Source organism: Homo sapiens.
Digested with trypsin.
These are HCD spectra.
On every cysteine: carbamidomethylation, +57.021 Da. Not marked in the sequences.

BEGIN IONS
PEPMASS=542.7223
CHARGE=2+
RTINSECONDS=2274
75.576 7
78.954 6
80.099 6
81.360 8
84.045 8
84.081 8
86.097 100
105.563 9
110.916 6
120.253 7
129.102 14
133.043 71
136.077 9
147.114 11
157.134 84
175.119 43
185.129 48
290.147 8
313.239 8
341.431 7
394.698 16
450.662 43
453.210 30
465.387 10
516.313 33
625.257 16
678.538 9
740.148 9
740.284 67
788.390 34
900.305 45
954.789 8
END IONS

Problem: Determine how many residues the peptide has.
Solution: 9 residues.

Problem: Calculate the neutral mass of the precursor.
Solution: In daltons, 1083.430, from (m/z − 1.00728) × 2.

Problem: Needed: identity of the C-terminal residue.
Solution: That is arginine (R).

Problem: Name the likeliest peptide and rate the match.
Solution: {"ALCN(deam)GDYDR": "99%"}

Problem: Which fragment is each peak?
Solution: 86.097 immonium L/I; 133.043 immonium C(cam); 136.077 immonium Y; 157.134 a2; 175.119 y1; 185.129 b2; 290.147 y2; 450.662 y7^2; 453.210 y3; 625.257 y5; 740.284 y6